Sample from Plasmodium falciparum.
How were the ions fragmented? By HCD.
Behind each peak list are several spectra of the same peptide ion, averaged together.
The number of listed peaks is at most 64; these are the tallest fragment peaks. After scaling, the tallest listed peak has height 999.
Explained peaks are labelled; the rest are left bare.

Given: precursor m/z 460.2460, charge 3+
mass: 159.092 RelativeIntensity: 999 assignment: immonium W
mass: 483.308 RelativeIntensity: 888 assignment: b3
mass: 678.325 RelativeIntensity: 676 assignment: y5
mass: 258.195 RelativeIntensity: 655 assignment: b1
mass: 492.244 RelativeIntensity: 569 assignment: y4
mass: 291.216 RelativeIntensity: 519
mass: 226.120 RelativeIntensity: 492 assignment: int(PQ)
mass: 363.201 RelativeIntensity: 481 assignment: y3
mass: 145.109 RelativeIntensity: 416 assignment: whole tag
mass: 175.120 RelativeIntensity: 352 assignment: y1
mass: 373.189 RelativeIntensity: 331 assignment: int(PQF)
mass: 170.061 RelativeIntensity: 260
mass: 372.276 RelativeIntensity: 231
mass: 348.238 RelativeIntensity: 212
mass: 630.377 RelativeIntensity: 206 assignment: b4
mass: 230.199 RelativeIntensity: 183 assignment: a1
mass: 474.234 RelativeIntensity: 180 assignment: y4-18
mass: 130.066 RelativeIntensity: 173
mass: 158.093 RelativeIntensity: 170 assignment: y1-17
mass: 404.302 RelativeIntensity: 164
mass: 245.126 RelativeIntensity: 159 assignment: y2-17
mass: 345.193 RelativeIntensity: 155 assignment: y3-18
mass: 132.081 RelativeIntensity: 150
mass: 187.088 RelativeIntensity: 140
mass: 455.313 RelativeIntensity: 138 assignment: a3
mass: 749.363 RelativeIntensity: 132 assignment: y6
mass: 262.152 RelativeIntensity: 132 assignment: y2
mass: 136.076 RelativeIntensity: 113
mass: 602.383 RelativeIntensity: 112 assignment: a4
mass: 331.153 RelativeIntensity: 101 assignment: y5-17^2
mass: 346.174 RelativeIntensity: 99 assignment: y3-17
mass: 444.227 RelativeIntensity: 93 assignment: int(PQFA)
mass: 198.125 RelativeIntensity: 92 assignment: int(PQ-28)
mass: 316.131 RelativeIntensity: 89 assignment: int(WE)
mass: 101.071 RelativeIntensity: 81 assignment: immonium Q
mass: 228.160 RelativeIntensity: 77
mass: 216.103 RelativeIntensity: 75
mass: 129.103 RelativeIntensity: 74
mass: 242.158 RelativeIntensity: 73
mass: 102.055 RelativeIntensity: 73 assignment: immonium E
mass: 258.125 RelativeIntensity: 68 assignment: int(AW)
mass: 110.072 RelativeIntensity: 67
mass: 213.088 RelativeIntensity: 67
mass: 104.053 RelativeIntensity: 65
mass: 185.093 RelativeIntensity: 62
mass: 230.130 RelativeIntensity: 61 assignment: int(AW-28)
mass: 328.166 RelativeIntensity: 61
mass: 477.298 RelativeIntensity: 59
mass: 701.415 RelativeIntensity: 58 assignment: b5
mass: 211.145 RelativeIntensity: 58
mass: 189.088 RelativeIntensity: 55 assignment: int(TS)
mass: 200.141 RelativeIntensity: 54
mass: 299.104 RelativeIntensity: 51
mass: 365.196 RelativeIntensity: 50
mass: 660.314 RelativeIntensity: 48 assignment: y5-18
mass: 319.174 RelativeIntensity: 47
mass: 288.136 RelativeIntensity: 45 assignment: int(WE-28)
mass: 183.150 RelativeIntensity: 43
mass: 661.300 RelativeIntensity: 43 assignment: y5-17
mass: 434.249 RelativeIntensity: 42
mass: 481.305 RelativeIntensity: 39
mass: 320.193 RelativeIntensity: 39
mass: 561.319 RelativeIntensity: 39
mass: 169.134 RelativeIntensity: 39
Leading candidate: (+144.10)-IPQFAWETSR
Confidence: 0.99
Other possibilities: none in contention
Mods: an iTRAQ 4-plex tag on the N-terminus
Elemental formula: C61[13C]3H95N16[15N]O17
Protein's organism: Plasmodium falciparum